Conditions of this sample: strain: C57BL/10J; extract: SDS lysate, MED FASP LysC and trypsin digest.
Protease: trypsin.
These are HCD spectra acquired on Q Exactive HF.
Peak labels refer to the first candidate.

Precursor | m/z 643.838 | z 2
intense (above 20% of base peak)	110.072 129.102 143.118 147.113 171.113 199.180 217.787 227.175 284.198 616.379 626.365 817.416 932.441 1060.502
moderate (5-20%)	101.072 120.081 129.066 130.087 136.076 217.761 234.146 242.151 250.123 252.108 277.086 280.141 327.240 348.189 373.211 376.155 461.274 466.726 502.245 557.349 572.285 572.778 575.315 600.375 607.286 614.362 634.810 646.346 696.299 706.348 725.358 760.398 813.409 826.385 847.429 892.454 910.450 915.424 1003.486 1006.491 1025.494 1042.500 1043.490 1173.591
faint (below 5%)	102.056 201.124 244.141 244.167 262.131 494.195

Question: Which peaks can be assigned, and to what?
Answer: [(147.113, "y1+"), (234.146, "y2+"), (348.189, "y3+"), (461.274, "y4+"), (575.315, "y5+"), (646.346, "y6+"), (760.398, "y7+"), (817.416, "y8+"), (932.441, "y9+"), (466.726, "y9++"), (1003.486, "y10+"), (502.245, "y10++"), (1060.502, "y11+"), (1173.591, "y12+"), (227.175, "b2+"), (284.198, "b3+"), (129.102, "y1-H2O+"), (130.087, "y1-NH3+"), (915.424, "y9-NH3+"), (1042.500, "y11-H2O+"), (1043.490, "y11-NH3+"), (199.180, "a2+"), (101.072, "int GA-CO"), (129.066, "int GA"), (143.118, "int LG-CO"), (171.113, "int LG"), (242.151, "int LGA")]

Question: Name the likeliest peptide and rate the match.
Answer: {"LLGAN[Deamidated]GNANINSK": 0.99}

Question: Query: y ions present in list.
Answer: y1, y2, y3, y4, y5, y6, y7, y8, y9, y10, y11 and y12.

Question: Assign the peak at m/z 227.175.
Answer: m/z 227.175 corresponds to b2+, i.e. the first 2 residues (LL), charge 1+.

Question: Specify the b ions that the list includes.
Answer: b2 and b3.

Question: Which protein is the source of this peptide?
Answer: Jouberin (Ahi1, Q8K3E5), residues 331 to 343.